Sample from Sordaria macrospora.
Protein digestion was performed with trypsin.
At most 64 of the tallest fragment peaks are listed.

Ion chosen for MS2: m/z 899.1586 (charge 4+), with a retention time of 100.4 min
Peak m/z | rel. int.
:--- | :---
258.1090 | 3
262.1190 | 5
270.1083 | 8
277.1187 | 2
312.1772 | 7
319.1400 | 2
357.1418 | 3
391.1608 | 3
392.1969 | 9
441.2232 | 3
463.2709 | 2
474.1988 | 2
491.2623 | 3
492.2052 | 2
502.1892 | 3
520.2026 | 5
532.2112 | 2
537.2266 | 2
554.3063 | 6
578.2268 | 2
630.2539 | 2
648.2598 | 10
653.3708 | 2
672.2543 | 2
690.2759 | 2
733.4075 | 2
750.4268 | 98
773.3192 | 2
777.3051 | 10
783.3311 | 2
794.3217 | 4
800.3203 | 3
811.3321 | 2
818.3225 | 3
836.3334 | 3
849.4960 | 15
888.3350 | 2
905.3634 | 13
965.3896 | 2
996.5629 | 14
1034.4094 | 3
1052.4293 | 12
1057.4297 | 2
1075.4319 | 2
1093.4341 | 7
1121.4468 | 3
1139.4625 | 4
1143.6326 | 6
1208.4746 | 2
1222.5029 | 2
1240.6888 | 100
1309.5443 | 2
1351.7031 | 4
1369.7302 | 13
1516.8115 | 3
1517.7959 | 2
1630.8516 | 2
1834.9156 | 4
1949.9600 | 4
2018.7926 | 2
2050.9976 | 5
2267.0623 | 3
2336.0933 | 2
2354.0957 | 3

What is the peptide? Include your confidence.
* STPGDSYQEQFSSETDGFNFEPFFVPVLEHR 99%

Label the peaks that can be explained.
y2 (312.1772), y3 (441.2232), y4 (554.3063), y5 (653.3708), y6 (750.4268), y7 (849.4960), y8 (996.5629), y9 (1143.6326), y10 (1240.6888), y11 (1369.7302), y12 (1516.8115), y13 (1630.8516), y15 (1834.9156), y16 (1949.9600), y17 (2050.9976), y19 (2267.0623), y20 (2354.0957), b8 (836.3334), b9 (965.3896), b10 (1093.4341), y6-NH3 (733.4075), y11-H2O (1351.7031), y20-H2O (2336.0933), b7-H2O (690.2759), b8-H2O (818.3225), b10-H2O (1075.4319), b11-H2O (1222.5029), b12-H2O (1309.5443), internal QE (258.1090), internal FN (262.1190), internal PGD (270.1083), internal FE (277.1187), internal GFN (319.1400), internal PGDS (357.1418), internal NFE (391.1608), internal PFF (392.1969), internal PFFV (491.2623), internal PGDSY (520.2026), internal PGDSYQ (648.2598)

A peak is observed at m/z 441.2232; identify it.
The ion y3 gives the peak at m/z 441.2232; it corresponds to the last 3 residues (EHR), charge 1+.